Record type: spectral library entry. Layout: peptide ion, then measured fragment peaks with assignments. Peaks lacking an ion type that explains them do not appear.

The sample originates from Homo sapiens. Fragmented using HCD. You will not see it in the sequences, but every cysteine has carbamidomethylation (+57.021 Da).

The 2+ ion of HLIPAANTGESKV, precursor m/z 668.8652
198.124(4) <internal SK-H2O>
216.134(17) <internal SK>
223.155(54) <a2>
240.134(4) <internal PAA>
246.181(12) <y2>
251.150(100) <b2>
333.212(8) <y3>
346.224(86) <b3-H2O>
354.177(7) <internal PAAN>
364.234(45) <b3>
455.225(3) <internal PAANT>
519.277(6) <y5>
532.324(4) <b5>
620.325(7) <y6>
734.369(4) <y7>
805.403(7) <y8>
955.483(7) <y10-H2O>
956.474(5) <y10-NH3>
973.495(57) <y10>
1004.520(4) <b10>
1086.579(19) <y11>
Certainty: 0.99